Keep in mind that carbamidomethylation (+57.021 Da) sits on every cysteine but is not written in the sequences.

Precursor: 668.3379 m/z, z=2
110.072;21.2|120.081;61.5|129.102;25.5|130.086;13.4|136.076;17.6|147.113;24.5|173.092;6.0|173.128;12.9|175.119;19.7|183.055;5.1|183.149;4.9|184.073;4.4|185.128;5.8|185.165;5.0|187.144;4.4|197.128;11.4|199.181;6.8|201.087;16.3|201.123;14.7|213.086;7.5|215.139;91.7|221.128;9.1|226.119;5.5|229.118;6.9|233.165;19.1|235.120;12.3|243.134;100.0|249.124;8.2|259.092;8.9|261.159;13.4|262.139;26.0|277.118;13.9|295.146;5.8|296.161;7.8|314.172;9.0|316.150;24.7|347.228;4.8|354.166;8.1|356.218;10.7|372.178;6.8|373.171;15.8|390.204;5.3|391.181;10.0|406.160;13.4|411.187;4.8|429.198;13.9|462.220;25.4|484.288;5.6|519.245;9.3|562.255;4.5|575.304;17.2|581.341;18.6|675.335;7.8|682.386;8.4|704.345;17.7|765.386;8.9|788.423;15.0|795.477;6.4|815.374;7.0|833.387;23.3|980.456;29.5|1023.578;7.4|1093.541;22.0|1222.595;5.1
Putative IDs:
- LELFEELAEDK (confidence 99%)
Matched intensity: 70%; Bonds covered: 9 of 10; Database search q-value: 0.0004; Observed mass: 1334.661 Da; Peptide ends: one end was not made by the enzyme
Explained peaks: 243.134 [b2]; 215.139 [a2]; 120.081 [imm. F]; 980.456 [y8]; 262.139 [y2]; 129.102 [y1-H2O]; 462.220 [y4]; 147.113 [y1]; 833.387 [y7]; 1093.541 [y9]; 233.165 [int. LF-CO]; 704.345 [y6]; 575.304 [y5]; 201.087 [int. AE]; 373.171 [y3-H2O]; 277.118 [int. FE]; 429.198 [int. LAED]; 261.159 [int. LF]; 130.086 [y1-NH3]; 406.160 [int. FEE]; 356.218 [b3]; 391.181 [y3]; 519.245 [int. ELFE]; 314.172 [int. ELA]; 259.092 [int. EE]; 249.124 [int. FE-CO]; 354.166 [int. EEL-H2O]; 296.161 [int. ELA-H2O]; 815.374 [y7-H2O]; 372.178 [int. EEL]; 173.092 [int. AE-CO]; 185.128 [int. LA]; 390.204 [int. ELF]

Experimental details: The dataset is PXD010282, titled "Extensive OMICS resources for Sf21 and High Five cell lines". The study's record names Spodoptera frugiperda and Trichoplusia ni. Sample conditions: strain: Sf21; material: cells; extract: tryptic peptides, high pH reversed-phase prefractionated; method: MaxQuant Andromeda peak list, HCD FTMS. The proteins had been digested by trypsin. Peaks come from MaxQuant's processed lists, in which most multiply charged fragments are given as 1+.